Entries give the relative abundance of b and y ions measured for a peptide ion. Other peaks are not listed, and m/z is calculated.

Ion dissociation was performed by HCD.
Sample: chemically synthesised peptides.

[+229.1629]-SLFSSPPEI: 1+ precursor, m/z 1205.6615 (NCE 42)
261.1445 30 = y2
317.2022 1000 = b1
358.1973 250 = y3
430.2863 670 = b2
455.2500 180 = y4
577.3547 450 = b3
664.3867 220 = b4
751.4188 30 = b5

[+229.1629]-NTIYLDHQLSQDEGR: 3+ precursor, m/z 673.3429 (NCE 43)
175.1190 610 = y1
181.0951 20 = y3(2+)
232.1404 490 = y2
344.2131 380 = b1
361.1830 740 = y3
445.2608 1000 = b2
476.2100 90 = y4
543.7927 110 = b7(2+)
558.3448 820 = b3
604.2686 50 = y5
607.8220 40 = b8(2+)
691.3005 290 = y6
721.4082 490 = b4
787.3839 30 = y13(2+)
804.3846 260 = y7
834.4922 110 = b5
932.4432 110 = y8
949.5192 430 = b6
1069.5021 50 = y9

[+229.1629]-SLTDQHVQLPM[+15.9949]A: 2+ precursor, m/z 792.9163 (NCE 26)
237.0903 40 = y2
334.1431 1000 = y3
447.2272 160 = y4
456.2429 160 = b6(2+)
505.7770 140 = b7(2+)
569.8063 640 = b8(2+)
575.2858 70 = y5
626.3484 700 = b9(2+)
646.3609 210 = b4
674.3542 30 = y6
674.8748 60 = b10(2+)
748.3925 190 = b11(2+)
774.4195 120 = b5
911.4784 230 = b6
1010.5468 260 = b7
1138.6053 420 = b8
1251.6895 930 = b9

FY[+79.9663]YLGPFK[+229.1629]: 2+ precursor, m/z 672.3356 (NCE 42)
376.2757 380 = y1
391.1053 1000 = b2
523.3442 120 = y2
554.1687 120 = b3
620.3969 260 = y3
677.4184 480 = y4
790.5024 90 = y5
953.5658 30 = y6

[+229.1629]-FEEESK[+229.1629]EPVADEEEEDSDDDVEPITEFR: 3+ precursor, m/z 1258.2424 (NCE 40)
175.1190 310 = y1
322.1874 520 = y2
377.2386 230 = b1
451.2299 70 = y3
506.2812 280 = b2
552.2776 150 = y4
553.2798 40 = y9(2+)
604.8318 220 = b6(2+)
635.3238 240 = b3
665.3617 30 = y5
669.3531 470 = b7(2+)
717.8795 220 = b8(2+)
762.4145 1000 = y6
764.3664 270 = b4
767.4137 290 = b9(2+)
802.9323 120 = b10(2+)
851.3984 170 = b5
860.4457 540 = b11(2+)
891.4570 150 = y7
924.9670 100 = b12(2+)
989.4883 150 = b13(2+)
990.5255 640 = y8
1054.0096 80 = b14(2+)
1105.5524 440 = y9
1118.5309 60 = b15(2+)
1176.0443 70 = b16(2+)
1208.6564 60 = b6
1220.5793 320 = y10
1335.6063 40 = y11
1337.6990 140 = b7
1392.1008 60 = b20(2+)
1422.6383 330 = y12
1537.6653 70 = y13
1666.7079 50 = y14

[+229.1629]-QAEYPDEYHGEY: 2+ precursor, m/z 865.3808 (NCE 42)
182.0812 30 = y1
358.2288 340 = b1
429.2659 270 = b2
505.2041 130 = y4
558.3085 1000 = b3
668.2675 10 = y5
721.3718 610 = b4
818.4246 20 = b5
933.4515 440 = b6
1062.4941 260 = b7
1225.5575 50 = b8

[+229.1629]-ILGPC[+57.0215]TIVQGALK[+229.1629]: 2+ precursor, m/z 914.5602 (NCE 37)
343.2543 1000 = b1
376.2757 530 = y1
456.3383 620 = b2
489.3598 270 = y2
513.3598 390 = b3
560.3969 140 = y3
610.4125 10 = b4
617.4184 470 = y4
658.3839 20 = y10(2+)
743.4366 20 = y12(2+)
745.4769 330 = y5
770.4432 90 = b5
844.5453 350 = y6
871.4909 220 = b6
957.6295 100 = y7
984.5750 210 = b7
1058.6771 70 = y8
1083.6433 160 = b8
1211.7019 90 = b9
1218.7078 30 = y9
1268.7234 50 = b10
1315.7605 120 = y10
1339.7605 70 = b11
1372.7820 200 = y11
1452.8446 30 = b12
1485.8661 130 = y12

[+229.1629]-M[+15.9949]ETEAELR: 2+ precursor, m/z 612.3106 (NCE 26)
175.1190 620 = y1
288.2030 930 = y2
377.2056 120 = b1
488.2827 490 = y4
506.2482 170 = b2
607.2959 50 = b3
718.3730 200 = y6
736.3385 390 = b4
807.3756 170 = b5
847.4156 170 = y7
936.4182 1000 = b6
1049.5022 370 = b7

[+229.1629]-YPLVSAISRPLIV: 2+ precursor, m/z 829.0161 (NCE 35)
231.1703 70 = y2
344.2544 10 = y3
393.2336 980 = b1
441.3072 40 = y4
490.2863 50 = b2
597.4083 20 = y5
603.3704 100 = b3
608.8662 160 = b9(2+)
684.4403 30 = y6
702.4388 100 = b4
713.9346 40 = b11(2+)
770.4766 90 = b12(2+)
789.4708 60 = b5
797.5244 40 = y7
860.5079 120 = b6
868.5615 50 = y8
955.5935 210 = y9
973.5920 70 = b7
1054.6619 140 = y10
1060.6240 30 = b8
1167.7460 50 = y11
1264.7987 1000 = y12

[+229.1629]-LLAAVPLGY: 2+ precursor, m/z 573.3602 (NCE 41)
182.0812 120 = y1
239.1026 70 = y2
343.2543 150 = b1
352.1867 20 = y3
449.2395 40 = y4
456.3383 190 = b2
527.3754 520 = b3
598.4125 1000 = b4
697.4810 400 = b5

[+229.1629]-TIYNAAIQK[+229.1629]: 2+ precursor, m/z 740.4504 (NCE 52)
331.2179 1000 = b1
376.2757 200 = y1
444.3019 360 = b2
504.3343 90 = y2
607.3653 160 = b3
617.4184 20 = y3
688.4555 10 = y4
721.4082 210 = b4
792.4453 80 = b5
863.4824 20 = b6

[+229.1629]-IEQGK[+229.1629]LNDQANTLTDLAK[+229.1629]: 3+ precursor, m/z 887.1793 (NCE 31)
343.2543 130 = b1
376.2757 340 = y1
447.3128 220 = y2
472.2969 120 = b2
507.8210 60 = b5(2+)
560.3969 320 = y3
564.3631 120 = b6(2+)
621.3845 110 = b7(2+)
675.4238 150 = y4
678.8980 1000 = b8(2+)
742.9273 240 = b9(2+)
776.4716 350 = y5
778.4459 270 = b10(2+)
835.4673 290 = b11(2+)
889.5556 170 = y6
942.5332 250 = b13(2+)
990.6033 120 = y7
993.0570 180 = b14(2+)
1030.5912 80 = y15(2+)
1050.5706 570 = b15(2+)
1094.6205 90 = y16(2+)
1104.6462 130 = y8
1107.1125 120 = b16(2+)
1142.6311 160 = b17(2+)
1159.1418 180 = y17(2+)
1175.6833 80 = y9
1303.7419 290 = y10